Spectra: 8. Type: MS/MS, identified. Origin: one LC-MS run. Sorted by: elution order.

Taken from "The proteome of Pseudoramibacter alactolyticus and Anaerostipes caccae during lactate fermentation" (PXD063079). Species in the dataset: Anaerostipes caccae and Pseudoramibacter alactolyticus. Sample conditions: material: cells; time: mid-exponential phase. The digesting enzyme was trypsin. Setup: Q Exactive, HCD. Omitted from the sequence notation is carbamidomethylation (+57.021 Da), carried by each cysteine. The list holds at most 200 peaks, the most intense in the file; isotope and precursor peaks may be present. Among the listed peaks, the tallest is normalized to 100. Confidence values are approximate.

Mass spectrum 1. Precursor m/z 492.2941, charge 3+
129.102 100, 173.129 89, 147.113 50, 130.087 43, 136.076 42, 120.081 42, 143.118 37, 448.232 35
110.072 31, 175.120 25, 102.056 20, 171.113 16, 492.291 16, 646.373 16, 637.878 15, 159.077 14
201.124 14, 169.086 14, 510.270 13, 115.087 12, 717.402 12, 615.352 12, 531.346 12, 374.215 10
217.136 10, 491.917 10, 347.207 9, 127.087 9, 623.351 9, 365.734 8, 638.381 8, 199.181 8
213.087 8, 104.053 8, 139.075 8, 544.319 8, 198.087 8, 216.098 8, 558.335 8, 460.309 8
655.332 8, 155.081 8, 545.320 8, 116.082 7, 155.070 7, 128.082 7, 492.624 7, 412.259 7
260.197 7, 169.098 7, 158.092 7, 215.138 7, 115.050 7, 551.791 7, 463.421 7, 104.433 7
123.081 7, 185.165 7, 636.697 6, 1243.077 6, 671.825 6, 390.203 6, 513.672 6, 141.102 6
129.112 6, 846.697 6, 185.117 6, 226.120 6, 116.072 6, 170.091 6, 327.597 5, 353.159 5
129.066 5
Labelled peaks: y1 +K 147.113 | y2 +L 260.197 | y4 +SL 460.309 | y5 +A 531.346 | y6 +D 646.373 | y7 +A 717.402 | y12²⁺ 637.878 | b2 +SL 201.124 | b11²⁺ 551.791 | y1-H2O 129.102 | y1-NH3 130.087 | a2 173.129 | prec³⁺ 492.291 | F immonium 120.081 | prec³⁺ M+1 492.624 | y12²⁺ M+1 638.381
Shortlist:
#1 SLKKGPFADASLLK - 0.99
Calculated mass: 1473.8555 Da | Intensity explained: 43% | Protein match: Small ribosomal subunit protein uS19 (rpsS, B0MGU1)

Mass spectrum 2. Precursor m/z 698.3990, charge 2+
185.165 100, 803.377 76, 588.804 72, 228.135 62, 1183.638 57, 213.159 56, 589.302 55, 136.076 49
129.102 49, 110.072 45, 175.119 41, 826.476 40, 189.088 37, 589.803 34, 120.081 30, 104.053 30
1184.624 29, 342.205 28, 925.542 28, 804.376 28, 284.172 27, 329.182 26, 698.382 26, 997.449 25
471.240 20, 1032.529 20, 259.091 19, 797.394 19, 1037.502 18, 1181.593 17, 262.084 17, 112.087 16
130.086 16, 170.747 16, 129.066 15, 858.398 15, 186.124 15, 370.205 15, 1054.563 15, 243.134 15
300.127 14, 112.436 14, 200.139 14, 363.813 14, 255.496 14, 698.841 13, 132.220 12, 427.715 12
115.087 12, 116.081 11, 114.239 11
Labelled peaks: y2 +HK 284.172 | y7 826.476 | y8 +V 925.542 | y10 +EE 1183.638 | b2 +VI 213.159 | b3 +E 342.205 | b4 +E 471.240 | y1-H2O 129.102 | y1-NH3 130.086 | a2 185.165 | internal TNL 329.182 | H immonium 110.072
Shortlist:
#1 VIEEVTNLTIHK - 0.90
Calculated mass: 1394.7769 Da | Intensity explained: 34% | Protein match: Methylglyoxal synthase (ANACAC_00310, B0M9T7)

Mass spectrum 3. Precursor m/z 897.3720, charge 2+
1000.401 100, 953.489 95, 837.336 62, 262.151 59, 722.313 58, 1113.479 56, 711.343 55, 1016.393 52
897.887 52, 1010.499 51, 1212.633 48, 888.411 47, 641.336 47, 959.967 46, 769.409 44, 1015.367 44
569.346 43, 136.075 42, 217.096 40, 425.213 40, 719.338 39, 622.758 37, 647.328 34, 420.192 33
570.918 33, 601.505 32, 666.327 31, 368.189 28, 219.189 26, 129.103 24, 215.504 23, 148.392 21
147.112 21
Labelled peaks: y2 +SR 262.151 | y3 +Y 425.213 | y5 +CH 722.313 | y6 +D 837.336 | y7 +Y 1000.401 | y8 +L 1113.479 | b4 420.192 | b2-H2O 217.096 | Y immonium 136.075
Shortlist:
#1 FSANM[Oxidation]NLYDCHYSR - 0.99
Calculated mass: 1792.7297 Da | Intensity explained: 34% | Protein match: GroES-like protein (ANACAC_00867, B0MBE0)

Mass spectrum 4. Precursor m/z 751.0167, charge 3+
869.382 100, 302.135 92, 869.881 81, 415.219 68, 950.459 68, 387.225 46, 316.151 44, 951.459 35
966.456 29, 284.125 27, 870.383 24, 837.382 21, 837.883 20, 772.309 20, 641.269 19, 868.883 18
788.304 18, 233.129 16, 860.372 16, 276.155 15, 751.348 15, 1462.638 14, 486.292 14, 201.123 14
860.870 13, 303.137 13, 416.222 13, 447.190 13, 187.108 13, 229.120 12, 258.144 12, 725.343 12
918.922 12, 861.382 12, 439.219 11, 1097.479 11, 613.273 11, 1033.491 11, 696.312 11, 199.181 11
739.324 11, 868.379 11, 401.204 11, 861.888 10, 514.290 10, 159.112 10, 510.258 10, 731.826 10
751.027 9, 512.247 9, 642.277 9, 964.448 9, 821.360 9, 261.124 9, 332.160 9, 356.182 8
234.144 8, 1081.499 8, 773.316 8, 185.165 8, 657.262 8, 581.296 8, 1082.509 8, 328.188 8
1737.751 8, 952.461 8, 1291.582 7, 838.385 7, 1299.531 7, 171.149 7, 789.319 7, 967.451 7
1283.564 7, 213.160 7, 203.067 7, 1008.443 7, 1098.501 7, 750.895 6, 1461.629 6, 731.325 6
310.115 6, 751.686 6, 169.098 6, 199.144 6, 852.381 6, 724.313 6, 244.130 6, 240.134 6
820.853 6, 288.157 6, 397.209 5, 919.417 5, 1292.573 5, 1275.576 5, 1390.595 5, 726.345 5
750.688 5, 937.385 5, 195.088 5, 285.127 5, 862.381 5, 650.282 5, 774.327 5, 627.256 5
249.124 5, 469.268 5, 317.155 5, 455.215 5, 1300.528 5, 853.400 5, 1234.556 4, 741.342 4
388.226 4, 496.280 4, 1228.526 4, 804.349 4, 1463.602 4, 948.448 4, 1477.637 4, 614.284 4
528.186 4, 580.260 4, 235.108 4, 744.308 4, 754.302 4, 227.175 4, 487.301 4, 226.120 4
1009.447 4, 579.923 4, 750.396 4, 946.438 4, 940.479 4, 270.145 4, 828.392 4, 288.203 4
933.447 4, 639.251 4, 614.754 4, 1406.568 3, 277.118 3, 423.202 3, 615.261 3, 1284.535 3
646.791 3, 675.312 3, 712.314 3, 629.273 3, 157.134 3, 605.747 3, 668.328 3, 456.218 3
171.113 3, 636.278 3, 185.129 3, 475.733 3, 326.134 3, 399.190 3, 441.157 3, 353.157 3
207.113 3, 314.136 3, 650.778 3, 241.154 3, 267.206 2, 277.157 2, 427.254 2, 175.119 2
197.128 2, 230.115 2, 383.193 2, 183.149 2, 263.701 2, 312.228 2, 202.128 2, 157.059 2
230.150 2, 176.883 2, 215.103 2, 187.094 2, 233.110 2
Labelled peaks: y2 +EK 276.155 | y3 +Y 439.219 | y4 +A 510.258 | y5 +A 581.296 | y6 +S 668.328 | y7 +G 725.343 | y8 +Q 853.400 | y9 +P 950.459 | y9²⁺ 475.733 | y10 +M[Oxidation] 1097.479 | y11 +H 1234.556 | y12 +G 1291.582 | y14 +AD 1477.637 | y14²⁺ 739.324 | y15²⁺ +Y 820.853 | y16 +P 1737.751 | y16²⁺ 869.382 | y17²⁺ +V 918.922 | b2 +VS 187.108 | b3 +D 302.135 | b4 +L 415.219 | b5 +V 514.290 | y2-H2O 258.144 | y9-NH3 933.447 | y10-CH4SO 1033.491 | y16-CH4SO²⁺ 837.382 | y16-H2O²⁺ 860.372 | y18-H2O²⁺ 966.456 | b2-H2O 169.098 | b3-H2O 284.125 | b4-H2O 397.209 | b5-H2O 496.280 | b12-H2O 1283.564 | a2 159.112 | a4 387.225 | a5 486.292 | internal LV-CO 185.165 | internal GH 195.088 | internal VP 197.128 | internal DL-CO 201.123 | internal SD 203.067 | internal YA-CO 207.113 | internal LV 213.160 | internal PQ 226.120 | internal DL 229.120 | internal SAA 230.115 | internal PY-CO 233.129 | internal YA 235.108 | internal PY 261.124 | internal DGH 310.115 | internal SDL 316.151 | internal DLV 328.188 | internal PYA 332.160 | internal PYAD 447.190 | internal PQGSAA 512.247 | internal PYADGH 641.269 | internal DL-CO M+1 202.128 | y2 M+1 277.157 | b3-H2O M+1 285.127 | b3 M+1 303.137 | internal SDL M+1 317.155 | a4 M+1 388.226 | b4 M+1 416.222 | internal PYADGH M+1 642.277 | y7 M+1 726.345 | y15²⁺ M+1 821.360 | y16-CH4SO²⁺ M+1 837.883 | y16-CH4SO²⁺ M+2 838.385 | y16-H2O²⁺ M+1 860.870 | y16²⁺ M+1 869.881 | y16²⁺ M+2 870.383 | y17²⁺ M+1 919.417 | y9 M+1 951.459 | y9 M+2 952.461
Shortlist:
#1 VSDLVPYADGHM[Oxidation]PQGSAAYEK - 0.98
Calculated mass: 2250.0263 Da | Intensity explained: 67% | Protein match: Pyruvate:ferredoxin oxidoreductase (nifJ, B0MBA7)

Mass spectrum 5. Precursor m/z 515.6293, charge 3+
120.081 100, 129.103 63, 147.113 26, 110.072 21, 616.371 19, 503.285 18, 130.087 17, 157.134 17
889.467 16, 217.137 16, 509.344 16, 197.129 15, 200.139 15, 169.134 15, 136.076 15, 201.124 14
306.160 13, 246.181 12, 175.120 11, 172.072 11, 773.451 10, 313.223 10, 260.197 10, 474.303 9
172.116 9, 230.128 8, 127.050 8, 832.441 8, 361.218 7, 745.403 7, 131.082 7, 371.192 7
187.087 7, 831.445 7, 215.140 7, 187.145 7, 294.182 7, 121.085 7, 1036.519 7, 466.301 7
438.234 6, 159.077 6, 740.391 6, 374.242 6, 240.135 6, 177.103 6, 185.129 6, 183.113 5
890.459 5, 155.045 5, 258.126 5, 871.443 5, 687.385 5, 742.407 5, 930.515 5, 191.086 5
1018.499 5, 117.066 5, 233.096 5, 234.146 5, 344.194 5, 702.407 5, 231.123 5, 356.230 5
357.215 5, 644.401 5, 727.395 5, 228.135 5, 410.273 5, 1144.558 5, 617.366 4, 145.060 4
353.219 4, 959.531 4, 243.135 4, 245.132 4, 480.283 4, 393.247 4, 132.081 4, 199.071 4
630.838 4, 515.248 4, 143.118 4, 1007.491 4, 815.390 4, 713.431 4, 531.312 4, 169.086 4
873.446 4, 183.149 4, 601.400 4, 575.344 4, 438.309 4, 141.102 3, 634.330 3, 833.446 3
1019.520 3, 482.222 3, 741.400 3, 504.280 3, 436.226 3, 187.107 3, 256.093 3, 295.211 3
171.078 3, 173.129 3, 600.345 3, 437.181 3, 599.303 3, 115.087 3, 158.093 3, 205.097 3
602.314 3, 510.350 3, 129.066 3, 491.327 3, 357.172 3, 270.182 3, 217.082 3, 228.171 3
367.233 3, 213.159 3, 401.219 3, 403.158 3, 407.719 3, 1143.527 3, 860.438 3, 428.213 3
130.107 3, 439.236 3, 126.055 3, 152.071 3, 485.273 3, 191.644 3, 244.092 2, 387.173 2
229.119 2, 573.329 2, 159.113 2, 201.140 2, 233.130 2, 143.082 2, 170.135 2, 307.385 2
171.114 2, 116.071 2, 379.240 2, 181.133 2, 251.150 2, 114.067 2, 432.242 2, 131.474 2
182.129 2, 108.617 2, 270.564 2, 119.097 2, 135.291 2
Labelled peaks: y1 +K 147.113 | y2 +V 246.181 | y3 +Q 374.242 | y4 +E 503.285 | y5 +I 616.371 | y6 +E 745.403 | y7 +S 832.441 | y8 +G 889.467 | y9 +F 1036.519 | b2 +AK 200.139 | b3 +I 313.223 | b4 +P 410.273 | b5 +V 509.344 | b7 +FG 713.431 | b7²⁺ 357.215 | y1-H2O 129.103 | y1-NH3 130.087 | y2-H2O 228.171 | y3-H2O 356.230 | y4-H2O 485.273 | y4-H2O²⁺ 243.135 | y6-H2O 727.395 | y7-H2O²⁺ 407.719 | y8-H2O 871.443 | y8-H2O²⁺ 436.226 | y9-NH3 1019.520 | b2-H2O 182.129 | b2-NH3 183.113 | b3-H2O 295.211 | b4-NH3 393.247 | b4-NH3²⁺ 197.129 | b5-H2O 491.327 | internal PVF 344.194 | internal IEQ 371.192 | internal PVFG 401.219 | internal KIPV 438.309 | F immonium 120.081 | F immonium M+1 121.085 | y1-H2O M+1 130.107 | b5 M+1 510.350 | y7 M+1 833.446
Shortlist:
#1 AKIPVFGSEIEQVK - 0.99
Calculated mass: 1543.8610 Da | Intensity explained: 44% | Protein match: ABC transporter substrate binding protein (ANACAC_01854, B0ME60)

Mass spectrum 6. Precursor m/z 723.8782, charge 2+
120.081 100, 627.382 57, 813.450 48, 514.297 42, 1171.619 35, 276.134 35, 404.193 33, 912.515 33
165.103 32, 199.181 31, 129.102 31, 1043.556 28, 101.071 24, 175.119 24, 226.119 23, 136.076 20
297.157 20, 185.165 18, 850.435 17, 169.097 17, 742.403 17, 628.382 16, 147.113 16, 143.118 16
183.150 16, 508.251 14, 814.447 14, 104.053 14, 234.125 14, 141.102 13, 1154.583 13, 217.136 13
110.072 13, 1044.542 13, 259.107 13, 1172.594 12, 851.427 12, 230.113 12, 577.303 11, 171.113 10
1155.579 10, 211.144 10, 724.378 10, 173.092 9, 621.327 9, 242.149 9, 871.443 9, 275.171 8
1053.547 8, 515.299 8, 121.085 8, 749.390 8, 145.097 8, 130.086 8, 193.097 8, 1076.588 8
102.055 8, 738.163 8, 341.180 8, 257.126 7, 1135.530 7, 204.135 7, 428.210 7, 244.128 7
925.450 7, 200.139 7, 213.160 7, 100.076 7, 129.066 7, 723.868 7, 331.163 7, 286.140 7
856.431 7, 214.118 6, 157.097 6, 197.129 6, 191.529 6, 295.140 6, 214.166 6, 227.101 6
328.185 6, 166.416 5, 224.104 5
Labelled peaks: y1 +R 175.119 | y4 +PIE 514.297 | y5 +I 627.382 | y6 +D 742.403 | y7 +A 813.450 | y8 +V 912.515 | y9 +M 1043.556 | y10 +Q 1171.619 | b2 +FQ 276.134 | b3 +Q 404.193 | y10-NH3 1154.583 | y10-H2O²⁺ 577.303 | b2-NH3 259.107 | internal VA-CO 143.118 | internal VA 171.113 | internal IP-CO 183.150 | internal IP 211.144 | internal QQ 257.126 | internal VAD 286.140 | Q immonium 101.071 | E immonium 102.055 | M immonium 104.053 | F immonium 120.081 | F immonium M+1 121.085 | y4 M+1 515.299 | y5 M+1 628.382 | y7 M+1 814.447 | y10-NH3 M+1 1155.579
Shortlist:
#1 FQQMVADIPIER - 0.99
Calculated mass: 1445.7337 Da | Intensity explained: 52% | Protein match: Transcription antiterminator LicT (licT, B0MJ12)

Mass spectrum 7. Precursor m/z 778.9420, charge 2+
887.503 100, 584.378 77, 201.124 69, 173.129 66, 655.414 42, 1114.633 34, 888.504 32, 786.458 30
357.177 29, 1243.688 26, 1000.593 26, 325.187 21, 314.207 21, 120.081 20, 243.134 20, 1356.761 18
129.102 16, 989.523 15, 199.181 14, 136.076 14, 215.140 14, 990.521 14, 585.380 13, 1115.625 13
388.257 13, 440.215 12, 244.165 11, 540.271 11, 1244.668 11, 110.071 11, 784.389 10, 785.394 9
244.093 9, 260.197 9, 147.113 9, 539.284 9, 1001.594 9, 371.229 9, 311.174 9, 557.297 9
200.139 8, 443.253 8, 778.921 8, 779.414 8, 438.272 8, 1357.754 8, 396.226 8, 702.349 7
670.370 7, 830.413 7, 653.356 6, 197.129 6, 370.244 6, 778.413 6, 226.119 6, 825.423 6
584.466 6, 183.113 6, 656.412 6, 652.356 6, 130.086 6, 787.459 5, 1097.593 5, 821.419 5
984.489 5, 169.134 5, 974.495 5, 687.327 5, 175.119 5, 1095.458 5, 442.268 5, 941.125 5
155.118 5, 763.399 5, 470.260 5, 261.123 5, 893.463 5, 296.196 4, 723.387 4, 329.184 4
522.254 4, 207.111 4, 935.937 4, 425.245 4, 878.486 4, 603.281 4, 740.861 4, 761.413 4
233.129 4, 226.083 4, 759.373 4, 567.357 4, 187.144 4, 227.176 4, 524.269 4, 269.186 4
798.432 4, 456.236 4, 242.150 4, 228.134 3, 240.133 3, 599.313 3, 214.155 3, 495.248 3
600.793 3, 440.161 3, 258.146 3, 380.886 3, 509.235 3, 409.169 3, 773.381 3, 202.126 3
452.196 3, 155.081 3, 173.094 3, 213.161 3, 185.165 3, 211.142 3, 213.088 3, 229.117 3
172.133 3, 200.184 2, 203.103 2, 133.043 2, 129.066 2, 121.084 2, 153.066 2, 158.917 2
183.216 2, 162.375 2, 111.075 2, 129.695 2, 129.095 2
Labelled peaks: y1 +K 147.113 | y2 +L 260.197 | y3 +Q 388.257 | y5 +PV 584.378 | y6 +A 655.414 | y7 +M 786.458 | y8 +T 887.503 | y9 +I 1000.593 | y10 +N 1114.633 | y11 +E 1243.688 | y12 +L 1356.761 | b2 +TV 201.124 | b3 +L 314.207 | b4 +E 443.253 | b5 +N 557.297 | b6 +I 670.370 | y1-H2O 129.102 | y1-NH3 130.086 | y3-H2O 370.244 | y3-NH3 371.229 | y5-NH3 567.357 | y10-NH3 1097.593 | b2-H2O 183.113 | b3-H2O 296.196 | b4-H2O 425.245 | b5-H2O 539.284 | b5-NH3 540.271 | b6-H2O 652.356 | b6-NH3 653.356 | a2 173.129 | internal PV-CO 169.134 | internal VL-CO 185.165 | internal IT-CO 187.144 | internal PV 197.129 | internal NI-CO 200.139 | internal VL 213.161 | internal QL-CO 214.155 | internal IT 215.140 | internal EN-H2O 226.083 | internal NI 228.134 | internal QL 242.150 | internal LE 243.134 | internal EN 244.093 | internal NIT-H2O 311.174 | internal PVQ 325.187 | internal NIT 329.184 | internal LEN 357.177 | internal APVQ 396.226 | internal PVQL 438.272 | internal LENI 470.260 | b2 M+1 202.126 | y5 M+1 585.380 | y6 M+1 656.412 | y7 M+1 787.459 | y8 M+1 888.504 | y9 M+1 1001.594 | y12 M+1 1357.754
Shortlist:
#1 TVLENITMAPVQLK - 0.99
Calculated mass: 1555.8644 Da | Intensity explained: 69% | Protein match: ABC transporter, ATP-binding protein (ANACAC_00232, B0M9L3)

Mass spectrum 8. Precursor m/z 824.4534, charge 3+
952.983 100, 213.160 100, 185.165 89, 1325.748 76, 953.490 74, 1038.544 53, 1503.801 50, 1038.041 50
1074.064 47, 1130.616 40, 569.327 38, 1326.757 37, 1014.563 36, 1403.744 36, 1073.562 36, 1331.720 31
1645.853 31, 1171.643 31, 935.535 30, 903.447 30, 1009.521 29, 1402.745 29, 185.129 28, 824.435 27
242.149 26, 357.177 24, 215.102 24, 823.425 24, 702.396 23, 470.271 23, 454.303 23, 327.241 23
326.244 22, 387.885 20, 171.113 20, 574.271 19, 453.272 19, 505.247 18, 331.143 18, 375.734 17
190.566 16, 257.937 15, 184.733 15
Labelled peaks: y6 702.396 | y12 1331.720 | y13 +A 1402.745 | y14 +T 1503.801 | y16 +AA 1645.853 | y19²⁺ +GAM 952.983 | y20²⁺ +I 1009.521 | y21²⁺ +G 1038.041 | y22²⁺ +A 1073.562 | b2 +VL 213.160 | b3 +L 326.244 | b5 +AG 454.303 | a2 185.165 | internal GI 171.113 | internal LA 185.129 | internal LAG 242.149 | internal GAMA 331.143 | y19²⁺ M+1 953.490 | y21²⁺ M+1 1038.544 | y22²⁺ M+1 1074.064 | y13 M+1 1403.744
Shortlist:
#1 VLLAGIGAMAATADSAKDIVEDLVK - 0.90
Calculated mass: 2470.3353 Da | Intensity explained: 60% | Protein match: Poly(Hydroxyalcanoate) granule associated protein (Phasin) (ANACAC_01773, B0MDY0)